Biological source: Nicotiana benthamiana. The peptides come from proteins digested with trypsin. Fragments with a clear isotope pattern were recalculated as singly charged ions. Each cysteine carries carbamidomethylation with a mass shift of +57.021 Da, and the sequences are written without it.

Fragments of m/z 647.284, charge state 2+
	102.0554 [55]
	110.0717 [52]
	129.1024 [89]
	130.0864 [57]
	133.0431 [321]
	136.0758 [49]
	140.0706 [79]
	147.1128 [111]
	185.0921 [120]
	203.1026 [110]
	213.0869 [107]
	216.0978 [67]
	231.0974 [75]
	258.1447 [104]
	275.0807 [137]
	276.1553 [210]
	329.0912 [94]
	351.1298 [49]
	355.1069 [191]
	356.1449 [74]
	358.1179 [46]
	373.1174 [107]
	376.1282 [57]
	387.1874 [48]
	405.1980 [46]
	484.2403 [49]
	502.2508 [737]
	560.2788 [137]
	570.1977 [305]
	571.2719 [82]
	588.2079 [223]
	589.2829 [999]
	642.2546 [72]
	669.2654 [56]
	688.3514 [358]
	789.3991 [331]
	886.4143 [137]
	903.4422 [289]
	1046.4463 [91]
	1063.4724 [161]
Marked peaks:
- y1 +K, 147.11
- y2 +E, 276.16
- y3 +E, 405.20
- y4 +P, 502.25
- y5 +S, 589.28
- y6 +V, 688.35
- y7 +T, 789.40
- y8 +N, 903.44
- y9 +C, 1063.47
- b2 +ET, 231.10
- y1-H2O, 129.10
- y1-NH3, 130.09
- y2-H2O, 258.14
- y3-H2O, 387.19
- y4-H2O, 484.24
- y5-H2O, 571.27
- y8-NH3, 886.41
- y9-NH3, 1046.45
- b2-H2O, 213.09
- b3-H2O, 373.12
- b5-H2O, 588.21
- a1, 102.06
- a2, 203.10
- int SP, 185.09
- int NT, 216.10
- int CN, 275.08
- int PEE, 356.14
- int TCN-H2O, 358.12
- int TCN, 376.13
- immonium C(cam), 133.04
Putative IDs: {"ETCNTVSPEEK": "99%"}
Mods: only the fixed ones | Share of listed intensity explained: 83%